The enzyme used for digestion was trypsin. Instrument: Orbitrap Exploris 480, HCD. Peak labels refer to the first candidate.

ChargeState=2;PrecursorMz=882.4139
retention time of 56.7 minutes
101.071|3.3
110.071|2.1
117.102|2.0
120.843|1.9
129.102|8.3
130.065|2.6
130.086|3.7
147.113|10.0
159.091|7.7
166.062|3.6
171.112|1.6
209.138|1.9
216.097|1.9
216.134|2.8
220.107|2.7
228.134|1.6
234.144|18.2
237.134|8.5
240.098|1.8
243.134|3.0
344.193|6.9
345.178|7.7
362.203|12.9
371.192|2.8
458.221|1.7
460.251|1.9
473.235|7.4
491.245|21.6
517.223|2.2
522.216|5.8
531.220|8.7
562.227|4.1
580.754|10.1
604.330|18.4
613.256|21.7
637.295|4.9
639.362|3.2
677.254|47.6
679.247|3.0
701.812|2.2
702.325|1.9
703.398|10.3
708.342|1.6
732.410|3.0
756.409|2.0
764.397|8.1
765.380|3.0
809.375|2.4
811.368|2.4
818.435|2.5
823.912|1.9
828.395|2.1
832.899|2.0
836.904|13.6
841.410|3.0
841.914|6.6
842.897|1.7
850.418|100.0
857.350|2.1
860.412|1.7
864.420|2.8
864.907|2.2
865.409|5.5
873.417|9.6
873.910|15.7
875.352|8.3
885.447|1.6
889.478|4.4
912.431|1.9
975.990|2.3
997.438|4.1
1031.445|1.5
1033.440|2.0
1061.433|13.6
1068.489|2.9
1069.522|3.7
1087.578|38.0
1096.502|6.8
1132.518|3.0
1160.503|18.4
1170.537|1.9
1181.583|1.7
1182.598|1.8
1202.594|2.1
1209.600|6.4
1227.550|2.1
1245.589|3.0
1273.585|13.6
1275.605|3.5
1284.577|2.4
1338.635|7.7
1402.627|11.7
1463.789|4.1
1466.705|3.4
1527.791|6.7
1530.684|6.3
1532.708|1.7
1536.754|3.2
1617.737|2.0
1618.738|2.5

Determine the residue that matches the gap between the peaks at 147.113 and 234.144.
The match is serine (S): gap 87.031, residue mass 87.032.

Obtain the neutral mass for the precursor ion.
1762.813 Da, found by subtracting 1.00728 from the m/z and multiplying the difference by 2.

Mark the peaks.
mz,ion
101.071,immonium Q
129.102,y1-H2O
130.086,y1-NH3
147.113,y1
159.091,immonium W
216.097,QS internal
216.134,y2-H2O
234.144,y2
243.134,IE internal
344.193,y3-H2O
345.178,y3-NH3
362.203,y3
371.192,IEQ internal
458.221,IEQS internal
473.235,y4-H2O
491.245,y4
522.216,b8-H2O(2+)
531.220,b8(2+)
562.227,b4
580.754,b9(2+)
604.330,y5
613.256,b5-CH4SO
637.295,b10(2+)
677.254,b5
701.812,b11(2+)
703.398,y6
850.418,precursor-CH4SO(2+)
857.350,b7-H2O
873.417,precursor-H2O(2+)
873.910,precursor-NH3(2+)
875.352,b7
889.478,y7
997.438,b8-CH4SO
1033.440,a8
1061.433,b8
1087.578,y9
1096.502,b9-CH4SO
1160.503,b9
1202.594,y10
1245.589,a10
1273.585,b10
1338.635,b11-CH4SO
1402.627,b11
1530.684,b12

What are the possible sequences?
M[Oxidation]REEDPTWVIEQSK
Chance of being right: 0.99

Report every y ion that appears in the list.
y1, y2, y3, y4, y5, y6, y7, y9 and y10.